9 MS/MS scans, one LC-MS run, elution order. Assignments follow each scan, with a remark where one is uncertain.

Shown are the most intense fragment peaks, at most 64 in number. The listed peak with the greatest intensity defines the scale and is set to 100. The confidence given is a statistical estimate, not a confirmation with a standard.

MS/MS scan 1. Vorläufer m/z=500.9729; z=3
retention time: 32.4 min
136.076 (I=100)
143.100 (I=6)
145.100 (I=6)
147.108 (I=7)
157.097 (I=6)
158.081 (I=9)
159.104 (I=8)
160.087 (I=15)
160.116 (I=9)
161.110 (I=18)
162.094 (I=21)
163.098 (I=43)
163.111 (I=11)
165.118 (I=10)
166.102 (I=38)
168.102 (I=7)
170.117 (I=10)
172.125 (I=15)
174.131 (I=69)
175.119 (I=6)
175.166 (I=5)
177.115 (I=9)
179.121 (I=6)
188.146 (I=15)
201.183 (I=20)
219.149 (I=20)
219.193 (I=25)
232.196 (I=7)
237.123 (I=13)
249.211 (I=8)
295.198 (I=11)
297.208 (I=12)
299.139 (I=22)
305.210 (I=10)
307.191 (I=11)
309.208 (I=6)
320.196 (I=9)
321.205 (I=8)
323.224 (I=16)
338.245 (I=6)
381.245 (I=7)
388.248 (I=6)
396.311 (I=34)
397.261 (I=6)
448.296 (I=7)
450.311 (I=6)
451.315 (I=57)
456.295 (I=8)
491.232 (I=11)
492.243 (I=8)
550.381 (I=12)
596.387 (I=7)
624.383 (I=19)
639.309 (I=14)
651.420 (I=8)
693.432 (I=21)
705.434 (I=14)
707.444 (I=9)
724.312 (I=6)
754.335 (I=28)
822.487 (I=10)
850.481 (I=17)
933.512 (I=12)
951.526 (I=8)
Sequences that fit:
1) VSIRPAPETVK(+304.21) - likely, 70%
Measured neutral mass: 1499.897 Da
Marked peaks: 451.32 (y1), 456.30 (b4), 550.38 (y2), 596.39 (a6), 624.38 (b6), 822.49 (a8), 850.48 (b8), 933.51 (b9-H2O), 951.53 (b9)

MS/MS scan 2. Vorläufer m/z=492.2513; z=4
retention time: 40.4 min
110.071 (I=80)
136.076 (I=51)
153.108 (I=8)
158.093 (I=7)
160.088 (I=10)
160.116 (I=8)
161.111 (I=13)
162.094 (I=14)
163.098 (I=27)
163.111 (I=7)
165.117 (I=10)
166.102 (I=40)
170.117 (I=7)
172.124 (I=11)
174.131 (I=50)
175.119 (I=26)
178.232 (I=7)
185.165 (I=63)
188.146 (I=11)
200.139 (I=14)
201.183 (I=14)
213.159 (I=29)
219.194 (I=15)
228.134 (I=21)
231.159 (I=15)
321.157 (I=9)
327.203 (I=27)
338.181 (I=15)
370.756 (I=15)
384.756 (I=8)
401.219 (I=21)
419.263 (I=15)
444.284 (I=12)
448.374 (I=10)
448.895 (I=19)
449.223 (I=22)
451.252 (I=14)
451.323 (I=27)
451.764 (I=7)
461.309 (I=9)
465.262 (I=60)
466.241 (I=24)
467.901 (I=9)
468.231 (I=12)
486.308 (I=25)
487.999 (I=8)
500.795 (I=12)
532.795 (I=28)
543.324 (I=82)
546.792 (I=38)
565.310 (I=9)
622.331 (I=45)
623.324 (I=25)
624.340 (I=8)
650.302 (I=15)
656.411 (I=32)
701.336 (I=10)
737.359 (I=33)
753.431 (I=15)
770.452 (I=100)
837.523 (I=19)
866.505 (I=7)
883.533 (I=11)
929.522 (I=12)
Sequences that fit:
1) [+304.2054]-RPPLC[+58.0055]YHN[+0.9840]GVQYR - very likely, 90%
Measured neutral mass: 1964.976 Da
Marked peaks: 110.07 (immonium H), 136.08 (immonium Y), 158.09 (y1-NH3), 175.12 (y1), 231.16 (b1 2+), 321.16 (y2-NH3), 338.18 (y2), 384.76 (b4 2+), 448.90 (b8 3+), 461.31 (b1), 465.26 (b5 2+), 466.24 (y3), 467.90 (b9 3+), 468.23 (b9 3+ iso1), 488.00 (p-NH3 4+), 546.79 (b6 2+), 565.31 (y4), 622.33 (y5), 737.36 (y6), 929.52 (b5)

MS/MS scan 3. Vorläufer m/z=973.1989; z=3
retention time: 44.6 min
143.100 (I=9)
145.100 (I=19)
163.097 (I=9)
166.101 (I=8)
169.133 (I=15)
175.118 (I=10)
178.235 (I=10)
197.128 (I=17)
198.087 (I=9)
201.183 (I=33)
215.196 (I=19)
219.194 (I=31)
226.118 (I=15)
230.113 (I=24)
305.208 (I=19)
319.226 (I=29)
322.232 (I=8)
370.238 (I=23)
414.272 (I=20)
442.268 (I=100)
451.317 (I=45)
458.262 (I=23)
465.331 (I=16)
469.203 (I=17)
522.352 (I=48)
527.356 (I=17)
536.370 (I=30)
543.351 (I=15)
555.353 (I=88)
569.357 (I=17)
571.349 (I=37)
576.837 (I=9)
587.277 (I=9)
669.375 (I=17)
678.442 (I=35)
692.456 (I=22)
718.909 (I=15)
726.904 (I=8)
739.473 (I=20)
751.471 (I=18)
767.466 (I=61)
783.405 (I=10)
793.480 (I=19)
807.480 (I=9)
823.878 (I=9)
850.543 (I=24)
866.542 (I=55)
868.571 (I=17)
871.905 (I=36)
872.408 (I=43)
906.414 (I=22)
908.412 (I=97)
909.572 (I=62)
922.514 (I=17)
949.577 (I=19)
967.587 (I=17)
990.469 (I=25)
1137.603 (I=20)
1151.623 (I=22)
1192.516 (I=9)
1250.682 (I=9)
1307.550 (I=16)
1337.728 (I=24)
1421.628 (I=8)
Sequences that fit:
1) (+304.21)-HIP(+15.99)VVTQGSNVQSLTQDDGVAK(+304.21) - toss-up, 50%
2) (+304.21)-H(+15.99)IPVVTQGSNVQSLTQDDGVAK(+304.21) - long shot, 20%
Localization is not certain.
Measured neutral mass: 2916.575 Da
Marked peaks under the best match: 414.27 (a1), 442.27 (b1), 451.32 (y1), 522.35 (y2), 527.36 (a2), 555.35 (b2), 576.84 (b8 2+), 669.38 (y10 2+), 678.44 (y4), 726.90 (b11 2+), 739.47 (a4), 767.47 (b4), 793.48 (y5), 866.54 (b5), 949.58 (b6-H2O), 967.59 (b6), 1137.60 (y8), 1250.68 (y9), 1337.73 (y10)

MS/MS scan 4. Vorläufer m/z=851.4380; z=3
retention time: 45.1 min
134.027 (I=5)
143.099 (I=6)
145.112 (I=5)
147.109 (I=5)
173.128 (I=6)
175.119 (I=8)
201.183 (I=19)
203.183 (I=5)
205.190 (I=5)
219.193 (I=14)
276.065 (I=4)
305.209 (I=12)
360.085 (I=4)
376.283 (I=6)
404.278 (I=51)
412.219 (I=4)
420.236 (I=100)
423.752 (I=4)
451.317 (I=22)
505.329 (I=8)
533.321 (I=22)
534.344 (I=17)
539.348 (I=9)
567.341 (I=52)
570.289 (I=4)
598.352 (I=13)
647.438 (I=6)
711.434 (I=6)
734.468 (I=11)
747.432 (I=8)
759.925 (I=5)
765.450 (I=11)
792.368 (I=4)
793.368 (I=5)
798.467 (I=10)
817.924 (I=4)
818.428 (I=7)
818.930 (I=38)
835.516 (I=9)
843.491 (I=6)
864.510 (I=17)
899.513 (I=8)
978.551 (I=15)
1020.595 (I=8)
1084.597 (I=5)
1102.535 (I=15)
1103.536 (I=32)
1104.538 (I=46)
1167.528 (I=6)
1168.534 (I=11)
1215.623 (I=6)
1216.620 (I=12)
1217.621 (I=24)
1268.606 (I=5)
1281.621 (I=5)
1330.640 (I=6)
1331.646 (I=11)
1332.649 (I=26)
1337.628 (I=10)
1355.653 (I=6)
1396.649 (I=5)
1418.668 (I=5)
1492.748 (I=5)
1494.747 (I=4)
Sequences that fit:
1) [+304.2054]-VYPTVNC[+58.0055]Q[+0.9840]SLGQTSLM[+15.9949]K[+304.2054] - very likely, 90%
Measured neutral mass: 2551.292 Da
Marked peaks: 305.21 (whole tag), 376.28 (a1), 404.28 (b1), 412.22 (int. PTVN), 451.32 (y1), 539.35 (a2), 567.34 (b2), 598.35 (y2), 647.44 (y3-CH4SO), 711.43 (y3), 734.47 (y4-CH4SO), 747.43 (b4-H2O), 765.45 (b4), 798.47 (y4), 835.52 (y5-CH4SO), 864.51 (b5), 899.51 (y5), 978.55 (b6), 1020.60 (y7-CH4SO), 1084.60 (y7), 1268.61 (b8), 1337.63 (b9-H2O), 1355.65 (b9)

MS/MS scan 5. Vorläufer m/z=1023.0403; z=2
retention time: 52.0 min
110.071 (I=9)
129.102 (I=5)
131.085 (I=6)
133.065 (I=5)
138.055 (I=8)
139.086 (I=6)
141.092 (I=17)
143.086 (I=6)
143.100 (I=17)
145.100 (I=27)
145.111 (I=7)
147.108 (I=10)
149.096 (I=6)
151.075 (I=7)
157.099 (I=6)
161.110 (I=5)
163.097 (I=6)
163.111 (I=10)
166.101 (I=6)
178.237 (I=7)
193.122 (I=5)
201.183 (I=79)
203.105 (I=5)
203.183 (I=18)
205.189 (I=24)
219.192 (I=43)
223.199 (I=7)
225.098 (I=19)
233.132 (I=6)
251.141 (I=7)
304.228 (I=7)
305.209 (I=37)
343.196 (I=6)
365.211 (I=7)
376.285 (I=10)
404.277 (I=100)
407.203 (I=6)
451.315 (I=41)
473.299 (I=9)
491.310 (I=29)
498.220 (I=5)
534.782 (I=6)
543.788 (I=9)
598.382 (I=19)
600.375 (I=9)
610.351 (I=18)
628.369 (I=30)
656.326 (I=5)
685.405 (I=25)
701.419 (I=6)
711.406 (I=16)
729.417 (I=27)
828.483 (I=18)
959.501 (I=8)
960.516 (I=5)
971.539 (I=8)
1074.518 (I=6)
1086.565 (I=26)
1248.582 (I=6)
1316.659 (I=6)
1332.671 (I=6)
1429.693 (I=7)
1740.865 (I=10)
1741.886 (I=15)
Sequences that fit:
1) [+304.2054]-VSHTVE[+14.0157]DC[+58.0055]LSFK[+304.2054] - long shot, 35%
Measured neutral mass: 2044.066 Da
Marked peaks: 110.07 (immonium H), 225.10 (int. SH), 305.21 (whole tag), 376.29 (a1), 404.28 (b1), 451.32 (y1), 473.30 (b2-H2O), 491.31 (b2), 534.78 (b7-H2O 2+), 543.79 (b7 2+), 598.38 (y2), 600.38 (a3), 610.35 (b3-H2O), 628.37 (b3), 701.42 (a4), 711.41 (b4-H2O), 729.42 (b4), 828.48 (b5), 959.50 (y5), 971.54 (b6), 1086.57 (b7), 1316.66 (y8), 1429.69 (b10-H2O)

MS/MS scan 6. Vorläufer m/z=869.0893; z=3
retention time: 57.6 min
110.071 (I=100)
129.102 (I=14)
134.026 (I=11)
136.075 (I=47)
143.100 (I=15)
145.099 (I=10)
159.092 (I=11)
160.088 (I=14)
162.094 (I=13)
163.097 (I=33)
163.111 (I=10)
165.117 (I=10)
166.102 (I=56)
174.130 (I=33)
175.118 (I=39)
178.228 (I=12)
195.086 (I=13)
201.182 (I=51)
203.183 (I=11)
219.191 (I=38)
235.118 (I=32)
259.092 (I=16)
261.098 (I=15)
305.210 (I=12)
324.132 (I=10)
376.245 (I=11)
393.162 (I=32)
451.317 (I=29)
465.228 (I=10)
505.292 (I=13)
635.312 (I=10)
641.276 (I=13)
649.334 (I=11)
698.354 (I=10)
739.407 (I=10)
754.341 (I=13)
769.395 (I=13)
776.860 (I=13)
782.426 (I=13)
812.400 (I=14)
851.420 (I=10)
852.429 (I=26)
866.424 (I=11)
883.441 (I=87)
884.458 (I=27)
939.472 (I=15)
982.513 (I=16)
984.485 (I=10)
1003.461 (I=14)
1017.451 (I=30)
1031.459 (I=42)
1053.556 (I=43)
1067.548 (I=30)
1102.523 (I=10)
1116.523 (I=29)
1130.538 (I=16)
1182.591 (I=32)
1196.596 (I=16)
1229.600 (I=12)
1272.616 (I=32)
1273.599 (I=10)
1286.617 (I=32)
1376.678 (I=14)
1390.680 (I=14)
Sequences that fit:
1) [+304.2054]-GE[+14.0157]TYTC[+58.0055]VVGHEALPHMVTER - long shot, 35%
Measured neutral mass: 2604.246 Da
Marked peaks: 110.07 (immonium H), 136.08 (immonium Y), 175.12 (y1), 305.21 (whole tag), 324.13 (int. GHE), 465.23 (int. PHMV), 505.29 (b2), 635.31 (y5), 769.40 (b4), 776.86 (b11 2+), 812.40 (b12 2+), 851.42 (y7-H2O), 852.43 (b5-H2O), 982.51 (y8), 1031.46 (b6), 1053.56 (y9), 1130.54 (b7), 1182.59 (y10), 1229.60 (b8), 1286.62 (b9), 1376.68 (y12)

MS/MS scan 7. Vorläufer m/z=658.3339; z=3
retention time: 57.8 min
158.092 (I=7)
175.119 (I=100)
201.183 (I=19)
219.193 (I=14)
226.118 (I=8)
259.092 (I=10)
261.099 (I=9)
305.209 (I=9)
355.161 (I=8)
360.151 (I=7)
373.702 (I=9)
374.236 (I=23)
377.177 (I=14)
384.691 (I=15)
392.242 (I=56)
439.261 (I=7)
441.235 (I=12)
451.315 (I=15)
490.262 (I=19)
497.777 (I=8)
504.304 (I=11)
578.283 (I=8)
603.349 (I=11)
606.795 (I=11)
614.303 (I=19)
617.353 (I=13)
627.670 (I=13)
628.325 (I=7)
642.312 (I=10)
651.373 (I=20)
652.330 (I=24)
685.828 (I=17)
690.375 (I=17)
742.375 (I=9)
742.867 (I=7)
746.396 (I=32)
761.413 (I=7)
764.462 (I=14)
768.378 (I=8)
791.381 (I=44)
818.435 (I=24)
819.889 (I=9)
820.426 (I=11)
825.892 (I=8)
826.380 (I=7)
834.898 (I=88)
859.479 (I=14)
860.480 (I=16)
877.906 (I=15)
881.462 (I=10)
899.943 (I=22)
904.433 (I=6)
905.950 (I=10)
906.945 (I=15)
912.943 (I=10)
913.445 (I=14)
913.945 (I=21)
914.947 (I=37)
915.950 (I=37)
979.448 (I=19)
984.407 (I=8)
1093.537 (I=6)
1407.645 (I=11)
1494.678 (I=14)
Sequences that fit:
1) (+304.21)-SPQELLC(+58.01)GASLISDR + a sodium ion in place of a proton (+21.982 Da) (site open) - toss-up, 40%
Measured neutral mass: 1971.980 Da
Marked peaks: 158.09 (y1-NH3), 175.12 (y1), 305.21 (whole tag), 360.15 (y3-NH3), 377.18 (y3), 392.24 (b1), 490.26 (y4), 603.35 (y5), 617.35 (b3), 652.33 (p-H2O 3+), 690.38 (y6), 761.41 (y7), 768.38 (b4), 791.38 (y14 2+), 818.44 (y8), 881.46 (b5), 979.45 (y9)

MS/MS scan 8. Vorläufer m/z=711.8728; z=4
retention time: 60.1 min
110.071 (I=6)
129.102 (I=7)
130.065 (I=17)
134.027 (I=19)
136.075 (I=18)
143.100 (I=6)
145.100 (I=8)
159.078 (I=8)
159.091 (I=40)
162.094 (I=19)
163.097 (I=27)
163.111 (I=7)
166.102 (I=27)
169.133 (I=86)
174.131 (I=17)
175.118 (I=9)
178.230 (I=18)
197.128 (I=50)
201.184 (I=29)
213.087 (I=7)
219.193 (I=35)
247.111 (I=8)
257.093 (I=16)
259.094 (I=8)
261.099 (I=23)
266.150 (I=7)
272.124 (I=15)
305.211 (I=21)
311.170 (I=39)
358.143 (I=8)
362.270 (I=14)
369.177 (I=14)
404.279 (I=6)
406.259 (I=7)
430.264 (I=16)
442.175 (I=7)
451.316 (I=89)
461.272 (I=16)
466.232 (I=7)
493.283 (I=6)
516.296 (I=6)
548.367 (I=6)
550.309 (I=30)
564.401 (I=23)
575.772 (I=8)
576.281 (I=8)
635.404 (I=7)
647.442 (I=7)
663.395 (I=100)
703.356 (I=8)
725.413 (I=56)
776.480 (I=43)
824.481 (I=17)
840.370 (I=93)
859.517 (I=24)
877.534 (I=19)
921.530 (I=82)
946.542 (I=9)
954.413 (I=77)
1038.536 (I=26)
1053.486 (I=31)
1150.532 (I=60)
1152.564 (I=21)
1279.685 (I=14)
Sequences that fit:
1) [+304.2054]-TSGLITC[+58.0055]LQN[+0.9840]GWSAQPVC[+58.0055]IK[+304.2054] - likely, 75%
2) [+304.2054]-TSGLITC[+58.0055]LQNGWSAQPVC[+58.0055]IK[+304.2054] as its M+1 isotope - long shot, 10%
The 1 Da shift has two readings: isotope or deamidation.
Measured neutral mass: 2843.462 Da
Marked peaks under the best match: 159.09 (immonium W), 305.21 (whole tag), 358.14 (int. PVC[+58.0055]), 406.26 (b1), 451.32 (y1), 461.27 (y5 2+), 493.28 (b2), 550.31 (b3), 564.40 (y2), 635.40 (a4), 663.40 (b4), 725.41 (y3), 776.48 (b5), 824.48 (y4), 859.52 (b6-H2O), 877.53 (b6), 921.53 (y5), 1038.54 (b7), 1279.69 (b9)

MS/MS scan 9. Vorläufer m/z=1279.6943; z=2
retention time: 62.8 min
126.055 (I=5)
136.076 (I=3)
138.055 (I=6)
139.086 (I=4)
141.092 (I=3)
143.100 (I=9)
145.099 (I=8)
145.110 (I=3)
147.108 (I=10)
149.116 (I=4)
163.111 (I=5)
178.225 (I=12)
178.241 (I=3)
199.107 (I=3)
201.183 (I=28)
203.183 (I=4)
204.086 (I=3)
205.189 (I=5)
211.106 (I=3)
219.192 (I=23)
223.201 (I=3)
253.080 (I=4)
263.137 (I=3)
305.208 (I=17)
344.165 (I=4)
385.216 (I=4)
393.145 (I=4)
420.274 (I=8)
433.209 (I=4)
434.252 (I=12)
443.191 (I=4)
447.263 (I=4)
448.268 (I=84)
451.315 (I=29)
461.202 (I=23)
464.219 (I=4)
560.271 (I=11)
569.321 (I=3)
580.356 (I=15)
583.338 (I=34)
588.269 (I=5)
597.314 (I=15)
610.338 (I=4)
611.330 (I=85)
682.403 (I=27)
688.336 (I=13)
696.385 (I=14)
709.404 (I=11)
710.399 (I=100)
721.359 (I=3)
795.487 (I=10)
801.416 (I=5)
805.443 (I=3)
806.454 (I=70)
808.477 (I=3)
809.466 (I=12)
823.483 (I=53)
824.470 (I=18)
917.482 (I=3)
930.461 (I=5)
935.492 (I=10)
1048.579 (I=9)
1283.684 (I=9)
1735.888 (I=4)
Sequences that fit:
1) (+304.21)-E(+14.02)YVLPSFEVQLEPEEK(+304.21) - very likely, 90%
Modifications: an iTRAQ 8-plex tag on the N-terminus, methylation on E1 and an iTRAQ 8-plex tag on K16; Formula: C104[13C]14H184N24[15N]2O36; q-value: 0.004; Measured neutral mass: 2557.374 Da
Marked peaks: 136.08 (immonium Y), 263.14 (int. YV), 305.21 (whole tag), 420.27 (a1), 448.27 (b1), 451.32 (y1), 461.20 (int. PSFE), 560.27 (int. PSFEV), 580.36 (y2), 583.34 (a2), 611.33 (b2), 682.40 (a3), 709.40 (y3), 710.40 (b3), 795.49 (a4), 806.45 (y4), 823.48 (b4), 917.48 (y5-H2O), 935.49 (y5), 1048.58 (y6), 1283.68 (b8), 1735.89 (y12)

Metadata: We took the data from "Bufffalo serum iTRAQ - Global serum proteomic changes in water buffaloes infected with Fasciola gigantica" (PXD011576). This one is from Bos taurus. The study examines how infection with the liver fluke Fasciola gigantica changes the serum proteome of water buffaloes, in search of diagnostic biomarkers. Infected and mock-infected buffaloes were sampled at 3, 42 and 70 days post-infection, and pooled serum samples were compared by iTRAQ 8-plex labelling. Selected proteins were then validated by PRM. Sample details: material: serum; extract: abundant protein depletion (ProteoMiner), tryptic peptides. Digested with trypsin. The mass spectrometer used was LTQ Orbitrap, with HCD as the fragmentation method.